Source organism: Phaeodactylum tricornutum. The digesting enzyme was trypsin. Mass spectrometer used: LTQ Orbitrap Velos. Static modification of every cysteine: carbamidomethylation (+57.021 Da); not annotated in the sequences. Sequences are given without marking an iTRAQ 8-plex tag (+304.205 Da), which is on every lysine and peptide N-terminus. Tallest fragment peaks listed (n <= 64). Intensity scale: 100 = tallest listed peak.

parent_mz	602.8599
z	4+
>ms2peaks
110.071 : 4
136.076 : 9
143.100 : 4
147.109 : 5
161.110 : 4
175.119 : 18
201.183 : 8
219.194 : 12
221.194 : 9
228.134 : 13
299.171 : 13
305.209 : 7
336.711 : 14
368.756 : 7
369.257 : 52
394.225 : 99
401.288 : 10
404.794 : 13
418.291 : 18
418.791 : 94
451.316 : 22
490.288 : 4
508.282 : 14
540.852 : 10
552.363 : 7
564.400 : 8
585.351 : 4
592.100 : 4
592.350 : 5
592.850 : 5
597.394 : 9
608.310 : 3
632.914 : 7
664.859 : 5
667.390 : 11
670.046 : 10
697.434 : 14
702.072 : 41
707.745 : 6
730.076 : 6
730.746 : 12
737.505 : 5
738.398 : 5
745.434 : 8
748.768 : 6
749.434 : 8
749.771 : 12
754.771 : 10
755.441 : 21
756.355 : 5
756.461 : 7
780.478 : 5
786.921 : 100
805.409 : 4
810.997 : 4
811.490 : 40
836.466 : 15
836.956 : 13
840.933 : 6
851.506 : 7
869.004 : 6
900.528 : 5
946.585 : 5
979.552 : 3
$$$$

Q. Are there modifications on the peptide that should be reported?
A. None to report.

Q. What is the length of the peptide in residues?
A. 15 amino acid residues.

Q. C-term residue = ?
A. Arginine (R).

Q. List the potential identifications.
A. KVPFLAELDDRDLLR, 0.99

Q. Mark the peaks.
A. y(1) (175.12), tag ion (305.21), y(5)++ (336.71), b(1)++ (369.26), y(6)++ (394.23), y(3) (401.29), b(2)++ (418.79), y(8)++ (508.28), b(4)++ (540.85), b(5)++ (597.39), y(10)++ (608.31), b(6)++ (632.91), y(11)++ (664.86), b(12)+++ (670.05), b(7)++ (697.43), b(13)+++ (707.75), b(1) (737.51), y(12)++ (738.40), b(14)+++ (745.43), y(13)++ (786.92), b(9)++ (811.49), y(14)++ (836.47), b(10)++ (869.00)

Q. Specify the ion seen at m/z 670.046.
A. You are looking at b(12)+++ at m/z 670.046, which corresponds to the first 12 residues (KVPFLAELDDRD), charge 3+.